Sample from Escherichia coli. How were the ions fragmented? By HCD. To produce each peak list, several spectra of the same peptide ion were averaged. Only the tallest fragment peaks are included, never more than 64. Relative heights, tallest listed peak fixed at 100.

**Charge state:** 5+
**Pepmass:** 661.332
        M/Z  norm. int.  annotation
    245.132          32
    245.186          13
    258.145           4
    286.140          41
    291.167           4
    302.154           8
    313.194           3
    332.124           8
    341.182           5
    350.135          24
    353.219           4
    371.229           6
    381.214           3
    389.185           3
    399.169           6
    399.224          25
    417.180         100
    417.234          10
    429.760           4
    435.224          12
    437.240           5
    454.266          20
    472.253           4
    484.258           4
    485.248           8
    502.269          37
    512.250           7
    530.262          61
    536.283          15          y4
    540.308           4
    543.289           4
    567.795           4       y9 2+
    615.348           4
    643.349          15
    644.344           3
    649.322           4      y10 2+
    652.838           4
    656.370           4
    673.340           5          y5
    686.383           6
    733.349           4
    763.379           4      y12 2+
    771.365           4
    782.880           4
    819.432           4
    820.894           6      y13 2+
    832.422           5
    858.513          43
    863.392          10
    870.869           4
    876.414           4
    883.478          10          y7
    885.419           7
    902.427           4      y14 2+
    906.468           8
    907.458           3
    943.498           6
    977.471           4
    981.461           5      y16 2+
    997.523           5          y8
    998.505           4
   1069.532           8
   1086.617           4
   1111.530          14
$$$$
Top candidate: VLVM[Oxidation]YLGHAVELGTYDEVYHNPLHPYTR, 0.90
Modifications: oxidation on M4; Elemental formula: C152H224N38O43S; Calculated mass: 3301.6230 Da; Cleavages seen: 10 of 27; From protein: Oligopeptide transport ATP-binding protein OppF (oppF, P77737); Protein positions: 235-262